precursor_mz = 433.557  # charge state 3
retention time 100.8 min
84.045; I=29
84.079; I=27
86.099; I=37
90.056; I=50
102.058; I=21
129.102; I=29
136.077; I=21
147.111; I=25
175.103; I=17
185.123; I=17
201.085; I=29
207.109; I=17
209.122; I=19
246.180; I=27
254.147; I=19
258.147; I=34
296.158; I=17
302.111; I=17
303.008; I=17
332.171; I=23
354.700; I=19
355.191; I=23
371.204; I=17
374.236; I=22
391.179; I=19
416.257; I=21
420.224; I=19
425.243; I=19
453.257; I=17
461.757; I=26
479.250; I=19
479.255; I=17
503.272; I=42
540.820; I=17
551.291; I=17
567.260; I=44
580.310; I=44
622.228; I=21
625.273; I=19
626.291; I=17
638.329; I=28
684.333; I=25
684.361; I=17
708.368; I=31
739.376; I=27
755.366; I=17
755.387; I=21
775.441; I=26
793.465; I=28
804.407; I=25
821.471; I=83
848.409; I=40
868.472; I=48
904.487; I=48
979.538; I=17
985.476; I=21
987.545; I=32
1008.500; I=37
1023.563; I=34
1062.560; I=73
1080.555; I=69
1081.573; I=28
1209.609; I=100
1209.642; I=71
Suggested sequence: KGVSAHQITTGEA (0.95)
Mods: none
Chemical formula: C54H91N17O20
Monoisotopic mass: 1297.6626 Da
Explained intensity: 38%
Peptide ends: one end was not made by the enzyme
Residues the ladder does not order: K1-H6, G11-E12
Interpreted peaks:
84.045; I=29 imm. E-H2O
84.079; I=27 unassigned
86.099; I=37 imm. L/I
90.056; I=50 y1
102.058; I=21 unassigned
129.102; I=29 unassigned
136.077; I=21 unassigned
147.111; I=25 unassigned
175.103; I=17 unassigned
185.123; I=17 unassigned
201.085; I=29 y2-H2O
207.109; I=17 unassigned
209.122; I=19 unassigned
246.180; I=27 unassigned
254.147; I=19 unassigned
258.147; I=34 unassigned
296.158; I=17 unassigned
302.111; I=17 unassigned
303.008; I=17 unassigned
332.171; I=23 unassigned
354.700; I=19 b7^2
355.191; I=23 b4-NH3
371.204; I=17 unassigned
374.236; I=22 unassigned
391.179; I=19 unassigned
416.257; I=21 unassigned
420.224; I=19 unassigned
425.243; I=19 b5-H2O
453.257; I=17 unassigned
461.757; I=26 b9^2
479.250; I=19 unassigned
479.255; I=17 unassigned
503.272; I=42 b10-H2O^2
540.820; I=17 unassigned
551.291; I=17 unassigned
567.260; I=44 unassigned
580.310; I=44 b6
622.228; I=21 unassigned
625.273; I=19 unassigned
626.291; I=17 unassigned
638.329; I=28 unassigned
684.333; I=25 unassigned
684.361; I=17 unassigned
708.368; I=31 b7
739.376; I=27 unassigned
755.366; I=17 unassigned
755.387; I=21 unassigned
775.441; I=26 unassigned
793.465; I=28 a8
804.407; I=25 unassigned
821.471; I=83 b8
848.409; I=40 unassigned
868.472; I=48 unassigned
904.487; I=48 b9-H2O
979.538; I=17 unassigned
985.476; I=21 unassigned
987.545; I=32 unassigned
1008.500; I=37 unassigned
1023.563; I=34 b10
1062.560; I=73 b11-H2O
1080.555; I=69 unassigned
1081.573; I=28 unassigned
1209.609; I=100 b12
1209.642; I=71 unassigned

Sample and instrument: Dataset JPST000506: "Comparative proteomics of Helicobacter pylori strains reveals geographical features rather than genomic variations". The sample: organism: Helicobacter pylori. Protein cleavage by trypsin.